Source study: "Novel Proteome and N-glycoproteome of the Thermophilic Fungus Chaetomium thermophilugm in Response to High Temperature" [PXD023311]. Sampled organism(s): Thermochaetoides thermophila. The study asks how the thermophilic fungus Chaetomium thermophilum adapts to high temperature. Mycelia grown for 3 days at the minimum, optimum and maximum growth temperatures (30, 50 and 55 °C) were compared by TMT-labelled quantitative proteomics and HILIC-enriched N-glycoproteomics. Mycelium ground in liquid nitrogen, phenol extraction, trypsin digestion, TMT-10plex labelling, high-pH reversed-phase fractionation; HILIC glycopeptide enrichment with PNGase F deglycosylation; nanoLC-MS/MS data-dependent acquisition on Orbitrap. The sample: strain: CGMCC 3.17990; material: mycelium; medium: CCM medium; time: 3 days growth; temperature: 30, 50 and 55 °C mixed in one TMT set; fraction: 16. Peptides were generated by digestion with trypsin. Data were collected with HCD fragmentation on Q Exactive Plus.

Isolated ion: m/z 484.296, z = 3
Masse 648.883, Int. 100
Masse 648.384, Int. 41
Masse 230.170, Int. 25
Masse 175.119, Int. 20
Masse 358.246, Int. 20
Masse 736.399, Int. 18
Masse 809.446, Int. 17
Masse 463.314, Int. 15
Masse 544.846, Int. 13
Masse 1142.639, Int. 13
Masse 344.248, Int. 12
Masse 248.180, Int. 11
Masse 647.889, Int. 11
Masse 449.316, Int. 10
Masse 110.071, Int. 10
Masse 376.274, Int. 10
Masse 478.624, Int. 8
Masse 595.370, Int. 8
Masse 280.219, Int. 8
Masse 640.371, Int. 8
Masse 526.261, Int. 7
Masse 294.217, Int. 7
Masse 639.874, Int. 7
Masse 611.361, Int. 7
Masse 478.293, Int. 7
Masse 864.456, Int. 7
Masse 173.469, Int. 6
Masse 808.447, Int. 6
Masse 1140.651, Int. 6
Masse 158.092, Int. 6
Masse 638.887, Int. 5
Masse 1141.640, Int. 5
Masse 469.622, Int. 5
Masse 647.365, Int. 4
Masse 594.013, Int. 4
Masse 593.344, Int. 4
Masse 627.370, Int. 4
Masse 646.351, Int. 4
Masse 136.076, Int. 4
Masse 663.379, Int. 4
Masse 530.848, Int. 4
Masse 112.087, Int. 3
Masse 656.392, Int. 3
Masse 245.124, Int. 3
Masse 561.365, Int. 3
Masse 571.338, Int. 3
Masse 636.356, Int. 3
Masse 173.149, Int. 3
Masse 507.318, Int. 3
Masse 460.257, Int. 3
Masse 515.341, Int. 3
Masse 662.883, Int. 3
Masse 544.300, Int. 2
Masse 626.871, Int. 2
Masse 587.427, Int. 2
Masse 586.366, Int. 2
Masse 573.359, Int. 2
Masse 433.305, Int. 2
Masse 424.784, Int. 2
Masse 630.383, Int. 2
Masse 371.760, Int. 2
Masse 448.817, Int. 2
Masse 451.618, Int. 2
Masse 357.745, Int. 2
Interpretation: (tmt)-K(tmt)QPIYTSR
Confidence: secure
Modifications: a TMT 6/10/11-plex tag on the N-terminus and a TMT 6/10/11-plex tag on K1 | Cleavages seen: 6 of 7 | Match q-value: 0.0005 | Protein match: Uncharacterized protein (CTHT_0045630, G0S9F0) | Location: 11-18 | Organism: Chaetomium thermophilum | Residues the ladder does not order: P3-I4
Matched peaks: 230.17 whole tag, 175.12 y1, 358.25 b2²⁺, 736.40 y6, 463.31 b4²⁺, 544.85 b5²⁺, 478.62 precursor-NH3³⁺, 595.37 b6²⁺, 526.26 y4, 294.22 b1²⁺, 478.29 precursor-H2O³⁺, 864.46 y7, 158.09 y1-NH3, 638.89 b7²⁺, 136.08 Imm-Y, 112.09 Imm-R-NH3, 245.12 y2-NH3, 587.43 b1, 586.37 b6-H2O²⁺